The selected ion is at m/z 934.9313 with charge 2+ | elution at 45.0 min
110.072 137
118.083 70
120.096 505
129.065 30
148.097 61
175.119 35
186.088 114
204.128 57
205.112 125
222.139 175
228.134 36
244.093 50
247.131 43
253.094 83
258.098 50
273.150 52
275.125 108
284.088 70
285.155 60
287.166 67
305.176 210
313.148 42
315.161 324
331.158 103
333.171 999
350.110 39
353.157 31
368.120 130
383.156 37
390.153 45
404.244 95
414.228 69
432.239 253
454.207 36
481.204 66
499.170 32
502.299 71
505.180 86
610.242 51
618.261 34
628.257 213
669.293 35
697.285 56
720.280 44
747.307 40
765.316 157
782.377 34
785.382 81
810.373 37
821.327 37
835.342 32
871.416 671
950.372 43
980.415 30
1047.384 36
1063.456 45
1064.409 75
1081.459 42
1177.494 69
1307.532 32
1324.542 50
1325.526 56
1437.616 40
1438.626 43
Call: [Dimethyl:2H(4)]-DGQVINETSQHHDDLE [probable, 90%]
Elemental formula: C76H113[2H]4N23O32; Cleavages seen: 8 of 15; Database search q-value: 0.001; Organism: Mus musculus
Peak assignments:
immonium H 110.072
a1 120.096
int(GQ) 186.088
b2 205.112
int(QV) 228.134
int(NE) 244.093
int(HH-CO) 247.131
int(HD) 253.094
int(HH) 275.125
int(GQV) 285.155
a3 305.176
b3-H2O 315.161
b3 333.171
int(SQH) 353.157
int(HDD) 368.120
int(HHD) 390.153
a4 404.244
b4-H2O 414.228
b4 432.239
int(TSQH) 454.207
int(HDDL) 481.204
int(HHDD) 505.180
y5-H2O 610.242
y5 628.257
y6-H2O 747.307
y6 765.316
y8 980.415
y9 1081.459
y11 1324.542
y12 1437.616
y12 iso1 1438.626

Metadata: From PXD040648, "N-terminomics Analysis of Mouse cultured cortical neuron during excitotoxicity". Source species: Mus musculus. The sample was digested using trypsin. Setup: LTQ Orbitrap, HCD.